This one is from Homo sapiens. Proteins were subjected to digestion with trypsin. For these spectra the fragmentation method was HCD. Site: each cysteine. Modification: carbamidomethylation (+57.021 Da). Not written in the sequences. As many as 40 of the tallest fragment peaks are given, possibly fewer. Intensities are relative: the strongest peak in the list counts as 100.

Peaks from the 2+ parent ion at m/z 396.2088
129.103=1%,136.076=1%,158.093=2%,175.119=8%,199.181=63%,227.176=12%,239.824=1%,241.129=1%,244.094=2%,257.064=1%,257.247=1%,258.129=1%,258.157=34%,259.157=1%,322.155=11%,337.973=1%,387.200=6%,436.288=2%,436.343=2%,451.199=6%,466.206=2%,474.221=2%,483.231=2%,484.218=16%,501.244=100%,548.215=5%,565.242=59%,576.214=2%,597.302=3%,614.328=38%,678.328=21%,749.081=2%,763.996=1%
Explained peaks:
158.093: y1-NH3
175.119: y1
199.181: a2
227.176: b2
244.094: NE internal
258.157: y2-CH4SO
322.155: y2
387.200: precursor-H2O++
451.199: y3
501.244: y4-CH4SO
548.215: y4-NH3
565.242: y4
614.328: y5-CH4SO
678.328: y5
Leading candidate: ILNEM(ox)R (99%)
Modifications: oxidation on M5
Calculated mass: 790.4007 Da
Mass error: +2.9 ppm
Intensity explained: 89%
Cleavages seen: 5 of 5
Neutral mass: 790.403 Da
Residues the ladder does not order: none